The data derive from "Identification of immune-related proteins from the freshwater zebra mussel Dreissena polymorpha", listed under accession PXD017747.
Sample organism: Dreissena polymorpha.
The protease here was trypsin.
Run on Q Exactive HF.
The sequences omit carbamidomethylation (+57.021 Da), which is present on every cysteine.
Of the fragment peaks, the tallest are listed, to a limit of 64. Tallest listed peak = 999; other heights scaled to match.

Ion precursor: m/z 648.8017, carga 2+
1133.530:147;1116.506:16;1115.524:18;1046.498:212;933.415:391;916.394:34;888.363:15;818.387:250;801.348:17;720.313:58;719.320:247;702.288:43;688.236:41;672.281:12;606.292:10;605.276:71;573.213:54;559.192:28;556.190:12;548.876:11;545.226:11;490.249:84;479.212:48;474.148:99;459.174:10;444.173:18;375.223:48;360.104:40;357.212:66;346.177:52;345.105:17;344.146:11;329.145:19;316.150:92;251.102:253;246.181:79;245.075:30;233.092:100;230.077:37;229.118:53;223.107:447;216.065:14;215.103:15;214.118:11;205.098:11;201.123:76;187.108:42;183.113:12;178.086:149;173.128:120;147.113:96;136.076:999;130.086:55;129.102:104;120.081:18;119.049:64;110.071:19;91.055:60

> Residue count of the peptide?
11 amino acid residues.

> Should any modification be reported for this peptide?
No modification to report.

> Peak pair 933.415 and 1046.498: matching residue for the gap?
With a residue mass of 113.084, leucine or isoleucine (L/I) matches the gap of 113.083.

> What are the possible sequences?
YSLDVNDDEVK 99%

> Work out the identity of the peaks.
- 136.076: immonium Y
- 223.107: a2
- 933.415: y8
- 251.102: b2
- 818.387: y7
- 719.320: y6
- 1046.498: y9
- 1133.530: y10
- 173.128: int SL-CO
- 129.102: y1-H2O
- 233.092: b2-H2O
- 474.148: int NDDE
- 147.113: y1
- 316.150: int SLD
- 490.249: y4
- 246.181: y2
- 201.123: int SL
- 605.276: y5
- 357.212: y3-H2O
- 130.086: y1-NH3
- 229.118: int LD
- 346.177: b3-H2O
- 479.212: b4
- 375.223: y3
- 702.288: y6-NH3
- 187.108: int DV-CO
- 360.104: int DDE
- 230.077: int ND
- 916.394: y8-NH3
- 245.075: int DE
- 329.145: int DVN
- 444.173: int DVND
- 1115.524: y10-H2O
- 345.105: int NDD
- 1116.506: y10-NH3
- 215.103: int DV
- 183.113: int SL-H2O
- 214.118: int VN
- 344.146: int DEV
- 459.174: int DDEV

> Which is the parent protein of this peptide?
glutamate dehydrogenase [NAD(P)(+)] (DPMN_024306, A0A9D4LPJ0), residues 137 to 147.

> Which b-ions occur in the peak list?
b2 and b4.